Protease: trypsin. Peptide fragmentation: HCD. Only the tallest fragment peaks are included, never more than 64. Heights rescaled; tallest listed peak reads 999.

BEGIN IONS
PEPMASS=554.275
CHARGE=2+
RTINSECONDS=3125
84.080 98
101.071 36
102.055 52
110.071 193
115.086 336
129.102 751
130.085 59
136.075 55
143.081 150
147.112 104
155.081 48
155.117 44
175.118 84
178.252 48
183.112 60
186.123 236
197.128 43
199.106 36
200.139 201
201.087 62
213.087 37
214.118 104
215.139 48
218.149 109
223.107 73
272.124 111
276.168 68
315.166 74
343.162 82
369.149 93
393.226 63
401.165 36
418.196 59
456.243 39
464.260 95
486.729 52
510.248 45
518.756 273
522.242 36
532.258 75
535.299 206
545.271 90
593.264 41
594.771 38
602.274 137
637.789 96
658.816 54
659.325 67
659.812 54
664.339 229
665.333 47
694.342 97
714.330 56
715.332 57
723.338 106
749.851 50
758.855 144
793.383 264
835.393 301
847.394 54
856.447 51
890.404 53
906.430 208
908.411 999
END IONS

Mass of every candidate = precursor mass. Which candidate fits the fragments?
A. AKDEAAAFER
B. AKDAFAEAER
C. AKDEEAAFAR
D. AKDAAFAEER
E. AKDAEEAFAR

It is C, AKDEEAAFAR.

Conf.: 99%
What each peak is: 175.118 y1; 393.226 y3; 464.260 y4; 535.299 y5; 664.339 y6; 793.383 y7; 908.411 y8; 518.756 y9++; 200.139 b2; 315.166 b3; 715.332 b7; 890.404 y8-H2O; 510.248 y9-NH3++; 183.112 b2-NH3; 545.271 parent-H2O++; 272.124 int EAA; 401.165 int EEAA; 84.080 imm K-NH3; 102.055 imm E